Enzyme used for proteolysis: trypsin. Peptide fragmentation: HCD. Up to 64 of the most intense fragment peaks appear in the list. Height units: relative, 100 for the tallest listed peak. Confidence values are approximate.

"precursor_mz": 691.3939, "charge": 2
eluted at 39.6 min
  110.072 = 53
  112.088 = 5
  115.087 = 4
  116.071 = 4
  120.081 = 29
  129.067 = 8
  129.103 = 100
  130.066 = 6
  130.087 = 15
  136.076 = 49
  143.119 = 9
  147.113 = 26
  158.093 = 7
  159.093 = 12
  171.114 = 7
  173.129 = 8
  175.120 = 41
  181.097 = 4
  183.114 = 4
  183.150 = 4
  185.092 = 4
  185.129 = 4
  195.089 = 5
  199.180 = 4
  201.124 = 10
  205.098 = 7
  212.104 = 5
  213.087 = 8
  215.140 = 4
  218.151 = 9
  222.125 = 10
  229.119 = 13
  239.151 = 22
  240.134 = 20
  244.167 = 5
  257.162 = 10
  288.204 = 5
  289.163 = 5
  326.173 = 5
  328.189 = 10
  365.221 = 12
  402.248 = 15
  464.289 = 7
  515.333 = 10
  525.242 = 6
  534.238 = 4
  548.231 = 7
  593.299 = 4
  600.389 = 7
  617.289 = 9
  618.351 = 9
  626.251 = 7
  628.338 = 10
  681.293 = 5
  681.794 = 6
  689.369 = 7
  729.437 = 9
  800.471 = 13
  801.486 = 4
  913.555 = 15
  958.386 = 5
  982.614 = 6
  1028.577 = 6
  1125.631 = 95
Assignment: KQPDLAEAVAAIR (confidence 99%)
Mods: none
Calculated monoisotopic mass: 1380.7725 Da
Precursor error: +0.5 ppm
Cleavages seen: 8 of 12
Measured neutral mass: 1380.773 Da
Residues the ladder does not order: K1-Q2, A8-A11
Fragment annotation:
  110.072 = 53 = ?
  112.088 = 5 = Imm-R-NH3
  115.087 = 4 = ?
  116.071 = 4 = ?
  120.081 = 29 = ?
  129.067 = 8 = ?
  129.103 = 100 = ?
  130.066 = 6 = ?
  130.087 = 15 = ?
  136.076 = 49 = ?
  143.119 = 9 = ?
  147.113 = 26 = ?
  158.093 = 7 = y1-NH3
  159.093 = 12 = ?
  171.114 = 7 = ?
  173.129 = 8 = ?
  175.120 = 41 = y1
  181.097 = 4 = ?
  183.114 = 4 = ?
  183.150 = 4 = ?
  185.092 = 4 = ?
  185.129 = 4 = ?
  195.089 = 5 = ?
  199.180 = 4 = ?
  201.124 = 10 = ?
  205.098 = 7 = ?
  212.104 = 5 = ?
  213.087 = 8 = ?
  215.140 = 4 = ?
  218.151 = 9 = ?
  222.125 = 10 = ?
  229.119 = 13 = ?
  239.151 = 22 = b2-H2O
  240.134 = 20 = b2-NH3
  244.167 = 5 = ?
  257.162 = 10 = b2
  288.204 = 5 = y2
  289.163 = 5 = ?
  326.173 = 5 = PDL internal
  328.189 = 10 = ?
  365.221 = 12 = y7^2+
  402.248 = 15 = ?
  464.289 = 7 = ?
  515.333 = 10 = ?
  525.242 = 6 = ?
  534.238 = 4 = ?
  548.231 = 7 = ?
  593.299 = 4 = ?
  600.389 = 7 = y6
  617.289 = 9 = ?
  618.351 = 9 = y12-H2O^2+
  626.251 = 7 = ?
  628.338 = 10 = ?
  681.293 = 5 = ?
  681.794 = 6 = ?
  689.369 = 7 = ?
  729.437 = 9 = y7
  800.471 = 13 = y8
  801.486 = 4 = ?
  913.555 = 15 = y9
  958.386 = 5 = ?
  982.614 = 6 = ?
  1028.577 = 6 = y10
  1125.631 = 95 = y11